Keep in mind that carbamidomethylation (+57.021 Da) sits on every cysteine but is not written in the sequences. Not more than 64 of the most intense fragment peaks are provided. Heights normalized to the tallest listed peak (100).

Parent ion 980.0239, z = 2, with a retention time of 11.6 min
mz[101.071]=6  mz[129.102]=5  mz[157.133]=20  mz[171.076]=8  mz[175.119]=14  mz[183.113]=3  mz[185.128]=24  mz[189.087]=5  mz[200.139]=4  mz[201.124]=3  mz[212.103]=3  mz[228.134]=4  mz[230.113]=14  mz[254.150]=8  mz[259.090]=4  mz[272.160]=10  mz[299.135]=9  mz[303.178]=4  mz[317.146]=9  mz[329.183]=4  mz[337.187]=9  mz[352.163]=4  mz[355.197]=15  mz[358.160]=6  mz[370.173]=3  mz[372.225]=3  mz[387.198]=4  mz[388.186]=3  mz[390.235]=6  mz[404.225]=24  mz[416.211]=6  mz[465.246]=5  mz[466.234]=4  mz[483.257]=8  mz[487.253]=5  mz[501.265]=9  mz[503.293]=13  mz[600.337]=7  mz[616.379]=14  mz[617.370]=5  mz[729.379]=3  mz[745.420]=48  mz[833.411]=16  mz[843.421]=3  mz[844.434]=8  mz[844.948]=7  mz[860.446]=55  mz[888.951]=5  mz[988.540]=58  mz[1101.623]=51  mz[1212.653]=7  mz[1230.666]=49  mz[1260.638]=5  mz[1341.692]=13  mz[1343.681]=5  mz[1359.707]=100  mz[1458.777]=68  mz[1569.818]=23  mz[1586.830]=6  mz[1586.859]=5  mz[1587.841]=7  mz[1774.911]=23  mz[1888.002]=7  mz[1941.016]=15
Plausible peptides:
#1 ALSTQVEELKDELVTQR (confidence 99%)
Theoretical neutral mass: 1958.0320 Da; Bond coverage: 16 of 16; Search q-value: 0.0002; Observed mass: 1958.033 Da
Peak assignments:
ion	m/z
imm. Q	101.071
a(2)	157.133
ST-H2O internal	171.076
y(1)	175.119
LS-H2O internal	183.113
b(2)	185.128
ST internal	189.087
QV-CO internal	200.139
LS internal	201.124
TQ-H2O internal	212.103
QV internal	228.134
TQ internal	230.113
b(3)-H2O	254.150
EE internal	259.090
b(3)	272.160
STQ-H2O internal	299.135
y(2)	303.178
STQ internal	317.146
TQV internal	329.183
b(4)-H2O	355.197
VEE internal	358.160
y(3)-NH3	387.198
y(3)	404.225
STQV internal	416.211
b(5)-H2O	483.257
b(5)	501.265
y(4)	503.293
b(6)	600.337
y(5)	616.379
b(7)	729.379
y(6)	745.420
y(7)-NH3	843.421
y(7)	860.446
y(8)	988.540
y(9)	1101.623
y(10)-H2O	1212.653
y(10)	1230.666
y(11)-H2O	1341.692
y(11)	1359.707
y(12)	1458.777
y(13)-NH3	1569.818
y(13)	1586.830
y(13) iso1	1587.841
y(15)	1774.911
y(16)	1888.002

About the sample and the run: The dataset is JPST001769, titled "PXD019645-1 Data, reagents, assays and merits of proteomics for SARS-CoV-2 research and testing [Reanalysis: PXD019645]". Proteolytic enzyme: trypsin. Mass spectrometer used: Orbitrap Fusion Lumos.